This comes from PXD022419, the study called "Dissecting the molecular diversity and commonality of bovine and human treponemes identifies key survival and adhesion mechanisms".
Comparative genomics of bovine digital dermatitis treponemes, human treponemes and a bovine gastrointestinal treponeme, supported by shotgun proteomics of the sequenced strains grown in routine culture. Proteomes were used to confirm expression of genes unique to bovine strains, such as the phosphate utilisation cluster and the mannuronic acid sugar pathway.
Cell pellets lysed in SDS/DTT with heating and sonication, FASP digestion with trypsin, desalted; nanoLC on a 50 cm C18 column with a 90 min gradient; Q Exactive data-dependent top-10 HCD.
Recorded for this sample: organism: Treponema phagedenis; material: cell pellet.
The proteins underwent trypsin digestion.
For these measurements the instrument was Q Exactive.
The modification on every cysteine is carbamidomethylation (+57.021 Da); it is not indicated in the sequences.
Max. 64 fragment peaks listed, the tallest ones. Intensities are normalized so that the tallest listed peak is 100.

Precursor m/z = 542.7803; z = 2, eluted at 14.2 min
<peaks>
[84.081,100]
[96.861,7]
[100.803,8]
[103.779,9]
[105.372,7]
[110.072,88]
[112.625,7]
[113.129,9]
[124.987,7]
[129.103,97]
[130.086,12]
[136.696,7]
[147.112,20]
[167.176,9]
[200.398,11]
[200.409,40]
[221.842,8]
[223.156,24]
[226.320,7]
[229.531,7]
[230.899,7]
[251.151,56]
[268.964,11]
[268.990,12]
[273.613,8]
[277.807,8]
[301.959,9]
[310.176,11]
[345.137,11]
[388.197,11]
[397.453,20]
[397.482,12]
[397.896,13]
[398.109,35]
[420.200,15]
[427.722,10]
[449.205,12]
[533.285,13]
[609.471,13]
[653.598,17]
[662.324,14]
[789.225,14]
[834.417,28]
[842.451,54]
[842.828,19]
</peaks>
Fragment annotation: 147.112 is y(1), 310.176 is y(2), 662.324 is y(5), 834.417 is y(7), 251.151 is b(2), 388.197 is b(7)^2, 129.103 is y(1)-H2O, 130.086 is y(1)-NH3, 223.156 is a(2), 84.081 is immonium K-NH3, 110.072 is immonium H
Potential peptides:
1. HLATHTNYK (confidence 0.95)
Modifications: none | Elemental formula: C48H73N15O14 | Calculated mass: 1083.5461 Da | Cleavages seen: 4 of 8 | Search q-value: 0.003 | Measured neutral mass: 1083.546 Da